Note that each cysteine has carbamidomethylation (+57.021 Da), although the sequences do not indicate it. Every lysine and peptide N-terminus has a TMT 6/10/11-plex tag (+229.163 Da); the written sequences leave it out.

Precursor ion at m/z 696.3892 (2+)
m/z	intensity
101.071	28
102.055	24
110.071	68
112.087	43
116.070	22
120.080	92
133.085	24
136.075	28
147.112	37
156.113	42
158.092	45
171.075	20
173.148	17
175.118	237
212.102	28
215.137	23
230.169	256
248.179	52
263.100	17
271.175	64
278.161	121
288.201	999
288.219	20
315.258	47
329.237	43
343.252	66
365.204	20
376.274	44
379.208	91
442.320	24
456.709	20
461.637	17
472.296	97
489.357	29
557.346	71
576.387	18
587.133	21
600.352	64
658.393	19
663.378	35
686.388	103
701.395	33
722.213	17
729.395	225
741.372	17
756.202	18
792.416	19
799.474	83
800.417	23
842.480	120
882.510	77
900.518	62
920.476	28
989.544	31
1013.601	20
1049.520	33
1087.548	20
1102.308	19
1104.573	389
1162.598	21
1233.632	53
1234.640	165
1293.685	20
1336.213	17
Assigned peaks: [(101.071, "imm. Q"), (102.055, "imm. E"), (112.087, "imm. R-NH3"), (120.080, "imm. F"), (158.092, "y1-NH3"), (175.118, "y1"), (230.169, "intact tag"), (263.100, "internal FD"), (271.175, "y2-NH3"), (288.201, "y2"), (315.258, "a1"), (343.252, "b1"), (472.296, "b2"), (600.352, "b3"), (663.378, "y5"), (701.395, "a4"), (729.395, "b4"), (792.416, "y6"), (842.480, "b5"), (920.476, "y7"), (989.544, "b6"), (1049.520, "y8"), (1087.548, "b7-NH3"), (1104.573, "b7")]
Peptide call: LEQEIFDLR
Certainty: near certain, 99%
Calculated mass: 1390.7659 Da
Mass error: -1.5 ppm
Matched intensity: 65%
Bonds covered: 8 of 8
From protein: Uncharacterized protein (NEMVEDRAFT_v1g11844, A7SPX4)
Precursor neutral mass: 1390.764 Da

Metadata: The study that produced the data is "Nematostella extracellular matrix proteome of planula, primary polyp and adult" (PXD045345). The material is from Nematostella vectensis. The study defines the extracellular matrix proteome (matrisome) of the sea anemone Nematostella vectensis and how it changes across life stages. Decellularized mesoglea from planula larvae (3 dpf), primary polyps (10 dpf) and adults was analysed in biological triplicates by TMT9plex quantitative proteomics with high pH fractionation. Conditions of this sample: material: decellularized mesoglea (extracellular matrix). The proteins were cleaved with trypsin. Measured on Q Exactive.